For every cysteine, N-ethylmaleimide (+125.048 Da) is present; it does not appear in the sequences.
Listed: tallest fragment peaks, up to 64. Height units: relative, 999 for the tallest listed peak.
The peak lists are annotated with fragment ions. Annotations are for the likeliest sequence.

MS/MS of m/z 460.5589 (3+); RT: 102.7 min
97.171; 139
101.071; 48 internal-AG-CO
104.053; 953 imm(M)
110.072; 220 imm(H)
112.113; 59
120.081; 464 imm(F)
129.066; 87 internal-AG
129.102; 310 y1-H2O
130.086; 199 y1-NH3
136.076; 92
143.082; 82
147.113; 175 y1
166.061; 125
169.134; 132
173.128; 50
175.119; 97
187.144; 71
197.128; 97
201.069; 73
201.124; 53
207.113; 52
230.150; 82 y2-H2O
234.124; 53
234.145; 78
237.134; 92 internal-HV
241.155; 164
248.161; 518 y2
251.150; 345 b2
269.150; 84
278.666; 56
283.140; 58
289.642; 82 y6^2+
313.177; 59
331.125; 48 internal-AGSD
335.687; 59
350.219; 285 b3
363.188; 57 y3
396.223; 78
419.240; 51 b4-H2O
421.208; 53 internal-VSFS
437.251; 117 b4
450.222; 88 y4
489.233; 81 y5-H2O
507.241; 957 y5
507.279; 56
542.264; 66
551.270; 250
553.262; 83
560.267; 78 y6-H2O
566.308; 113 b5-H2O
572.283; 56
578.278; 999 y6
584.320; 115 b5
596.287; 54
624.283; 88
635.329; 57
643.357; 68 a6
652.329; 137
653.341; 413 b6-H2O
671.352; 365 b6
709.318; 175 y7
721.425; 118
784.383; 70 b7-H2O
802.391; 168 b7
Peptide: IHVSFSMAGSDTK (prob. 0.99)
Mass error: -0.2 ppm
Cleavages seen: 11 of 12
Protein's organism: Drosophila melanogaster
Measured neutral mass: 1378.655 Da
Stretches of unproven order: I1-H2

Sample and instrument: Species sampled: Drosophila melanogaster. The digestion used trypsin. Peptides were fragmented with HCD and the spectra were recorded on Q Exactive Plus.